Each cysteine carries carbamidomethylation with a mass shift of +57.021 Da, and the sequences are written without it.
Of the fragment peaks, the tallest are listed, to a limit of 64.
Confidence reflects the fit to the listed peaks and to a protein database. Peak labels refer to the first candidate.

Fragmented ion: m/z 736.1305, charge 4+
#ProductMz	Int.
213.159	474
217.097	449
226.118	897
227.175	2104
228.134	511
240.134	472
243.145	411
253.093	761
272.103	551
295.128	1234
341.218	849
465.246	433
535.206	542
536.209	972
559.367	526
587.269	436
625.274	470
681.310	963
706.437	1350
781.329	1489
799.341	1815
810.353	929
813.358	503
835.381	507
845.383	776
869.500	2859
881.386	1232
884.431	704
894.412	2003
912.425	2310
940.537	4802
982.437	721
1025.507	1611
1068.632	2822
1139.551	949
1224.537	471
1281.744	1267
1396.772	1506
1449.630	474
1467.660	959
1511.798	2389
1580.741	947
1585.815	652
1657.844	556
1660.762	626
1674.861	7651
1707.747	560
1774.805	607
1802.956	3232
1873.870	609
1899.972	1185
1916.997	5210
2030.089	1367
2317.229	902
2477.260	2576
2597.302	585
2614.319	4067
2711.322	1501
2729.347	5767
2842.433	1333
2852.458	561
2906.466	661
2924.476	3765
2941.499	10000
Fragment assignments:
559.367  y5
706.437  y6
869.500  y7
940.537  y8
1068.632  y9
1281.744  y11
1396.772  y12
1511.798  y13
1674.861  y14
1802.956  y15
1916.997  y16
2030.089  y17
2317.229  y20
2477.260  y21
2614.319  y22
2729.347  y23
2842.433  y24
213.159  b2
465.246  b4
625.274  b5
799.341  b7
912.425  b8
1025.507  b9
1139.551  b10
1660.762  b14
1774.805  b15
1873.870  b16
2852.458  b24
1657.844  y14-NH3
1899.972  y16-NH3
2597.302  y22-NH3
2711.322  y23-H2O
781.329  b7-H2O
894.412  b8-H2O
884.431  a8
2941.499  prec
227.175  int. IL
228.134  int. LN
243.145  int. NK
253.093  int. DH
341.218  int. ILN
Best candidate: VLDHCSSILNKYDDNVKAYFKRGKA
Confidence: 99%
Other possibilities: none in contention
Precursor error: +0.4 ppm
Explained intensity: 81%
Cleavages seen: 20 of 24
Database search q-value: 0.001
Species: Homo sapiens
Neutral mass: 2940.493 Da

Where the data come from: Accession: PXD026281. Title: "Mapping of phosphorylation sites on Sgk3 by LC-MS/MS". Source organism: Homo sapiens. Sample details: strain: HEK 293T cells (expression host); material: purified recombinant Sgk3 protein; extract: GluC digest. The protease used was Glu-C. Spectra from Q Exactive. Fragment peaks have been charge-reduced to 1+ wherever their charge could be determined.